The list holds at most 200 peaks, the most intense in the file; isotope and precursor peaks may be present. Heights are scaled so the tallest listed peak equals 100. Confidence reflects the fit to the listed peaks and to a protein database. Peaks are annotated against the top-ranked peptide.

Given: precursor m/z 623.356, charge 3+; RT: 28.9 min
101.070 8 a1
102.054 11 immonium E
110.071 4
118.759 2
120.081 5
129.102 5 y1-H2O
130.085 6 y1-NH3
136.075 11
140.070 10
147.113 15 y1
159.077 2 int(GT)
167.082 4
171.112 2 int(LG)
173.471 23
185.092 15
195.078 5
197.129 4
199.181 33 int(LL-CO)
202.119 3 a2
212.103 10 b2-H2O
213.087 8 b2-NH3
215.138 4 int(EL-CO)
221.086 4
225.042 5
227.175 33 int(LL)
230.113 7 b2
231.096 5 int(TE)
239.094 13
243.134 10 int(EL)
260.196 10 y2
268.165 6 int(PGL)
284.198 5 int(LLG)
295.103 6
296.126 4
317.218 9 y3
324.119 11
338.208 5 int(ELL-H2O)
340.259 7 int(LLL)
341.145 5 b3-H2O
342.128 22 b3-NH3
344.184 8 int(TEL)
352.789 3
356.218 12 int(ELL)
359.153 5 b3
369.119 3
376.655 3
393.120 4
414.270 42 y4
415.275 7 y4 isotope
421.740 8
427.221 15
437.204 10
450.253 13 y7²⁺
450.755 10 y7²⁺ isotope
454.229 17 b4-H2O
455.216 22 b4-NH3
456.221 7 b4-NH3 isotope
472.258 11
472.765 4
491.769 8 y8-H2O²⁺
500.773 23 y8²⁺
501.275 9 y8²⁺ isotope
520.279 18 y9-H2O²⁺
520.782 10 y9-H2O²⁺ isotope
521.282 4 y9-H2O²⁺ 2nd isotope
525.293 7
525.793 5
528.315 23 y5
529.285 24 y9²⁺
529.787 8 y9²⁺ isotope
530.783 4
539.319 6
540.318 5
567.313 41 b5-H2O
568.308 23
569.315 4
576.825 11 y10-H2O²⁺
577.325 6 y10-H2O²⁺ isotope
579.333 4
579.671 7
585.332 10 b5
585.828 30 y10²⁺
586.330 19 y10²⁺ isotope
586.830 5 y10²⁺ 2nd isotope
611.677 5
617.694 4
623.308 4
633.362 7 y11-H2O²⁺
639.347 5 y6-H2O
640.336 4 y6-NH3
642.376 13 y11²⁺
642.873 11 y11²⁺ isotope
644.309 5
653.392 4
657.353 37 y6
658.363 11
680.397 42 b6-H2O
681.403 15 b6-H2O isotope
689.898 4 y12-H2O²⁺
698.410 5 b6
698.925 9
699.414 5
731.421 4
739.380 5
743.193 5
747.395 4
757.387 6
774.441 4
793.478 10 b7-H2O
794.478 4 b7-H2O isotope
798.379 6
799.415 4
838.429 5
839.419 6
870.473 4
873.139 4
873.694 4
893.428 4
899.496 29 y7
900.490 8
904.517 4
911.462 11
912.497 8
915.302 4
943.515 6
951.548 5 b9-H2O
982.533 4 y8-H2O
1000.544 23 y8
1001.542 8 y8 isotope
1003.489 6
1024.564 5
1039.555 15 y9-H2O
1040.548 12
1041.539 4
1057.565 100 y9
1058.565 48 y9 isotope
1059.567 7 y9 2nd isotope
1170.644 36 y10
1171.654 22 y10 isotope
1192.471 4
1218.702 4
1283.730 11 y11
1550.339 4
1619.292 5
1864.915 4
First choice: QTELLLLGTK(+114.04)ENPGLK, 0.99
Mods: a diglycine remnant of ubiquitin on K10 | Formula: C82H142N22O27 | Cleavages seen: 13 of 15 | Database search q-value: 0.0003 | Protein: Peroxisomal sarcosine oxidase (Pipox, Q9D826) | Precursor neutral mass: 1867.046 Da

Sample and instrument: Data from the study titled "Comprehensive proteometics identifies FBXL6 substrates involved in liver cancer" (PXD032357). Biological source: Mus musculus. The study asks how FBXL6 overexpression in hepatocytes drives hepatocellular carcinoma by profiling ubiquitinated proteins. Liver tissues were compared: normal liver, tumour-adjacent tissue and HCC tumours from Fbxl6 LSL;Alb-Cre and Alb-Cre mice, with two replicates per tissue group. The sample: material: liver tissue; health: hepatocellular carcinoma. enzyme=trypsin. Recorded with HCD fragmentation (instrument: Orbitrap Fusion).